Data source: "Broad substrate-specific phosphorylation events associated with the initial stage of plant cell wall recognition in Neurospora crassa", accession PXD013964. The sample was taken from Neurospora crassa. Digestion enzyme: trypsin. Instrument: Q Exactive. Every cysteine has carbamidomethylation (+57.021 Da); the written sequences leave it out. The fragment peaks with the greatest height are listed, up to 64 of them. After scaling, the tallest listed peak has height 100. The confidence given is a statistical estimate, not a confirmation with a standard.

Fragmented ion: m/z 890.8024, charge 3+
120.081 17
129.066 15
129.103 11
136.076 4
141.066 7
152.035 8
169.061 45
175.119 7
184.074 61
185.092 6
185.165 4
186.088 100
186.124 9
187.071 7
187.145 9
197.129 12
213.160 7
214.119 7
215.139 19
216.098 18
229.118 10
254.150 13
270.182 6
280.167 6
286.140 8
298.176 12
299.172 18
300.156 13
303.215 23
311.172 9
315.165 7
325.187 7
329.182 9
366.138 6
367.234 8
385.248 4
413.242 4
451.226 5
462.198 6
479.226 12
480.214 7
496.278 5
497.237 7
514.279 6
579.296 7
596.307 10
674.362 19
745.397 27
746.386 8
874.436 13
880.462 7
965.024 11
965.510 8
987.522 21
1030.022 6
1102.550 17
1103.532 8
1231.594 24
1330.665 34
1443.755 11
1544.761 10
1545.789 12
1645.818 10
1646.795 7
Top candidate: GQLTNVEGLLTTIVEDLEAGQADRK
Match confidence: 99%
Calculated monoisotopic mass: 2669.3872 Da
Mass error: -0.7 ppm
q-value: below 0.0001
From protein: Zinc finger protein zpr1 (NCU08507, Q7SC94)
Organism: Neurospora crassa
Measured neutral mass: 2669.385 Da
Assignments:
186.088  b2
169.061  b2-NH3
1330.665  y12
745.397  y7
1231.594  y11
303.215  y2
987.522  y9
674.362  y6
215.139  LT internal
299.172  b3
216.098  TN internal
1102.550  y10
129.066  AG internal
300.156  EGL internal
874.436  y8
197.129  LT-H2O internal
1443.755  y13
129.103  y1-H2O
965.024  y18++
229.118  VE internal
596.307  b6-NH3
187.145  LT-CO internal
186.124  NV-CO internal
329.182  LTN internal
311.172  LTN-H2O internal
286.140  VEG internal
214.119  NV internal
187.071  EG internal
497.237  b5-NH3
213.160  IV internal
315.165  TNV internal
385.248  GLLT internal
185.165  IV-CO internal
413.242  EGLL internal